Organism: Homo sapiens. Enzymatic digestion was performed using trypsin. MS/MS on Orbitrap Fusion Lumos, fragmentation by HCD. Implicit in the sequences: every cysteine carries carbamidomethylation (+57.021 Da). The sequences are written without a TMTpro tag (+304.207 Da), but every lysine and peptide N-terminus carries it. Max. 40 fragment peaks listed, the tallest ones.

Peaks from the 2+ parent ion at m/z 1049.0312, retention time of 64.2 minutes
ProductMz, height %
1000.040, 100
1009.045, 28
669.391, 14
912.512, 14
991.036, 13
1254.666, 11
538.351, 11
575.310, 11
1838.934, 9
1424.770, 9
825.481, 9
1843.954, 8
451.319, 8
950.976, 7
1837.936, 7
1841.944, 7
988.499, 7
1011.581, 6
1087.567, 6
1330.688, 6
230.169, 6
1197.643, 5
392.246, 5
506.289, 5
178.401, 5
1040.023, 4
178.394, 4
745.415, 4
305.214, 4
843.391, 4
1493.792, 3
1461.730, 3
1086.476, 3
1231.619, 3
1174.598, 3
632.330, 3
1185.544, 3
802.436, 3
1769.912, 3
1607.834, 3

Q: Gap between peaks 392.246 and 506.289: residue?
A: Spacing 114.043 -> asparagine (N), residue mass 114.043.

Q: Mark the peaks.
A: y(1) at 451.319; y(2) at 538.351; y(3) at 669.391; y(5) at 825.481; y(6) at 912.512; y(7) at 1011.581; y(9) at 1197.643; y(10) at 1254.666; y(12) at 1424.770; b(1) at 392.246; b(2) at 506.289; b(5) at 843.391; b(8) at 1086.476; b(9) at 1185.544; y(13)-H3PO4 at 1493.792; y(14)-H3PO4 at 1607.834; b(3)-H3PO4 at 575.310; b(4)-H3PO4 at 632.330; b(5)-H3PO4 at 745.415; b(6)-H3PO4 at 802.436; b(8)-H3PO4 at 988.499; b(9)-H3PO4 at 1087.567; b(10)-H3PO4 at 1174.598; b(11)-H3PO4 at 1231.619; b(12)-H3PO4 at 1330.688; b(13)-H3PO4 at 1461.730; precursor-H3PO4^2+ at 1000.040; precursor-H2O^2+ at 1040.023; tag ion at 305.214

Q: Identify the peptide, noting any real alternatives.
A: SNS[Phospho]GLGGEVSGVMSK
Assignment confidence: 0.99
Close rivals: none

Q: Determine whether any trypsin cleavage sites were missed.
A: No missed sites.